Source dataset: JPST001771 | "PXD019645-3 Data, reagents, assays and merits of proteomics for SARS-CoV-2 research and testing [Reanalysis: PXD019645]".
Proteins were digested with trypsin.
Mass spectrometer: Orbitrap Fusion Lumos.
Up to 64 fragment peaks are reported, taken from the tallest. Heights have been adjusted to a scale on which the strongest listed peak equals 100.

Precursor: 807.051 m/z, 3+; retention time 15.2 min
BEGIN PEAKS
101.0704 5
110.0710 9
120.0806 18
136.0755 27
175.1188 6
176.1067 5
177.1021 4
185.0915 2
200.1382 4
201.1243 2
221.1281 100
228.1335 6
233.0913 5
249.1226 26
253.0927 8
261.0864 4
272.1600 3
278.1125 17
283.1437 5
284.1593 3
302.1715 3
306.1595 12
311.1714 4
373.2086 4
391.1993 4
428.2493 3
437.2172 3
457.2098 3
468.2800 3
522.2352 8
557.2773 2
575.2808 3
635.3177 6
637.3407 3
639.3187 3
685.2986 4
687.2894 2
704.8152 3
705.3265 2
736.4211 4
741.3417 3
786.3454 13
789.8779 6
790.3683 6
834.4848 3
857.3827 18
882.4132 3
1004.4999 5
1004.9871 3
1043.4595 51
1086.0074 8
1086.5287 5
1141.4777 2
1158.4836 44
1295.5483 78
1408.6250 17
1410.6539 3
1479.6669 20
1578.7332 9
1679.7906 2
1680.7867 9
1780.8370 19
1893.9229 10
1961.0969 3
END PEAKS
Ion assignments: imm. H 110.0710, imm. F 120.0806, imm. Y 136.0755, y1 175.1188, int(NL-CO) 200.1382, int(TV) 201.1243, a2 221.1281, int(NL) 228.1335, b2 249.1226, int(HD) 253.0927, int(TVA) 272.1600, int(YN) 278.1125, int(TTV-H2O) 284.1593, int(TTV) 302.1715, y2 306.1595, int(TTVA) 373.2086, int(YNL) 391.1993, int(ALHD) 437.2172, y4 522.2352, b5 639.3187, y5 685.2986, y11^2+ 704.8152, y6 786.3454, y13^2+ 789.8779, y7 857.3827, y15-NH3^2+ 882.4132, y17^2+ 1004.4999, y8 1043.4595, y18^2+ 1086.0074, y9-NH3 1141.4777, y9 1158.4836, y10 1295.5483, y11 1408.6250, y12 1479.6669, y13 1578.7332, y14 1679.7906, y15 1780.8370, y16 1893.9229
Leading candidate: TFYNLTTVALHDWATYSEMR
Chance of being right: 99%
Modifications: none; Chemical formula: C110H159N27O33S; Monoisotopic mass: 2418.1314 Da; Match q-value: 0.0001; Precursor neutral mass: 2418.131 Da; Order not shown by the fragments: T1-F2, S17-E18